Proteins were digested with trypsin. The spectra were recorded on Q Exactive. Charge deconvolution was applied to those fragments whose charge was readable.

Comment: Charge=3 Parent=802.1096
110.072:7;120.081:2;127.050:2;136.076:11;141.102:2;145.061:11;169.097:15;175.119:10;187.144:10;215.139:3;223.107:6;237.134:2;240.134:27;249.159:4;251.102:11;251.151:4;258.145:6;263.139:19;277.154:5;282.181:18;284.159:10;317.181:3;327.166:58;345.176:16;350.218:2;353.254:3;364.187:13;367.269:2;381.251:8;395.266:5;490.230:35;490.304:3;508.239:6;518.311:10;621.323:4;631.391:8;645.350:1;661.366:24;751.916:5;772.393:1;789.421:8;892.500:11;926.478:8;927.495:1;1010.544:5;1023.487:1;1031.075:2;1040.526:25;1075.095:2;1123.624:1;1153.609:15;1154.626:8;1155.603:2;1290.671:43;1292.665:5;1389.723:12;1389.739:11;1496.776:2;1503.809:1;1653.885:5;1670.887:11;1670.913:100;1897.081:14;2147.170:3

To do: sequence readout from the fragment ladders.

For the precursor at m/z 802.1096 in charge state 3+, the neutral mass is 2403.307 Da.

Series: y; read from: C-terminus; start: water plus a proton (19.018):
y1 175.119: +156.101 = R
y? 661.366: +486.247 = residues not identified by this step
y? 789.421: +128.055 = Q
y? 926.478: +137.057 = H
y? 1040.526: +114.048 = N
y? 1153.609: +113.083 = L/I
y? 1290.671: +137.062 = H
y? 1389.739: +99.068 = V
y? 1670.913: +281.174 = residues not identified by this step
y? 1897.081: +226.168 = perhaps L/I + L/I
y? 2147.170: +250.089 = tentatively S + Y, order unknown
Difference between MH+ and the last y ion: 257.14 = tentatively E + K, or R + T, order unknown

With a proton (1.007) as the starting point, the b ladder from the N-terminus reads:
b? 145.061: +144.054 = tentatively G + S, order unknown
b? 258.145: +113.084 = L/I
b? 345.176: +87.031 = S
b? 508.239: +163.063 = Y
b? 621.323: +113.084 = L/I

Given the precursor mass, the b ion at 621.323 and the y ion at 1670.913 break bonds that are 113.09 apart: L/I

Partial sequence: [144.054 Da]LSYLL[281.174 Da]VHLNHQ[486.247 Da]R. Leu and Ile weigh the same, so both are written L.

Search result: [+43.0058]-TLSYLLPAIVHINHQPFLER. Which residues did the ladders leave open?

144.054: [+43.0058]-T, 144.053 by calculation
281.174: PAI, 281.174 by calculation
486.247: PFLE, 486.248 by calculation
The peptide's calculated mass is 2403.306 Da.

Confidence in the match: 90%
Fragment annotation: 110.072 [immonium H] | 120.081 [immonium F] | 136.076 [immonium Y] | 141.102 [internal PA-28] | 145.061 [b1] | 169.097 [internal PA] | 175.119 [y1] | 223.107 [internal SY-28] | 237.134 [internal VH] | 240.134 [b2-18] | 249.159 [internal YL-28] | 251.102 [internal SY] | 251.151 [internal HI] | 258.145 [b2] | 277.154 [internal YL] | 282.181 [internal LPA] | 317.181 [a3] | 327.166 [b3-18] | 345.176 [b3] | 350.218 [internal IVH] | 364.187 [internal LSY] | 381.251 [internal PAIV] | 395.266 [internal LLPA] | 490.230 [b4-18] | 508.239 [b4] | 518.311 [internal PAIVH] | 621.323 [b5] | 631.391 [internal PAIVHI] | 661.366 [y5] | 751.916 [y12(2+)] | 772.393 [y6-17] | 789.421 [y6] | 892.500 [y15(2+)] | 926.478 [y7] | 1040.526 [y8] | 1153.609 [y9] | 1290.671 [y10] | 1389.739 [y11] | 1653.885 [y14-17] | 1670.913 [y14] | 1897.081 [y16] | 2147.170 [y18]